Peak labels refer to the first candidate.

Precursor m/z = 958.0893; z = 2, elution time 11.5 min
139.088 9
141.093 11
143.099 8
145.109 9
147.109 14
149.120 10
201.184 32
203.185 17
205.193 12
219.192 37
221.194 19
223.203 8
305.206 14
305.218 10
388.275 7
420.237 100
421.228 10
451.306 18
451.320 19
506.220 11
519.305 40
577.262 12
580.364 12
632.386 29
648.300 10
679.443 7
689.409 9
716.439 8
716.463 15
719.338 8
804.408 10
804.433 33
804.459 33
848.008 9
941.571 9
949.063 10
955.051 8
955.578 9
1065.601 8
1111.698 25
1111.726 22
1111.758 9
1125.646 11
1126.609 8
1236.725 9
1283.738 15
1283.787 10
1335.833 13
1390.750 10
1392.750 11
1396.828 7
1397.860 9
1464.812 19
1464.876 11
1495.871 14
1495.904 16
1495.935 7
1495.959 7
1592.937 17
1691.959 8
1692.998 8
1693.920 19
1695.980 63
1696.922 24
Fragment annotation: b1 at 420.237 | y1 at 451.320 | b2 at 519.305 | y2 at 580.364 | b3 at 632.386 | b4 at 689.409 | b5 at 804.433 | p-H2O^2+ at 949.063 | y4 at 1111.726 | b6 at 1236.725 | y6 at 1283.787 | b7 at 1335.833 | b8 at 1464.876 | y8 at 1495.935
Ranked matches:
- (itraq8)-DVLGDK(itraq8)VEK(itraq8) (prob. 99%)
PTMs: an iTRAQ 8-plex tag on the N-terminus, an iTRAQ 8-plex tag on K6 and an iTRAQ 8-plex tag on K9; Formula: C64[13C]21H147N20[15N]3O25; Calculated monoisotopic mass: 1914.1554 Da; Precursor mass error: +4.5 ppm; Measured neutral mass: 1914.164 Da

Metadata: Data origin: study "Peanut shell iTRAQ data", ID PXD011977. The origin of the sample is Arachis hypogaea. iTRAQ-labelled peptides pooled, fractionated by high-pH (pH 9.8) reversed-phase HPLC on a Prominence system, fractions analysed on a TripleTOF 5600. The enzyme used for digestion was trypsin. Instrument used: TripleTOF 5600.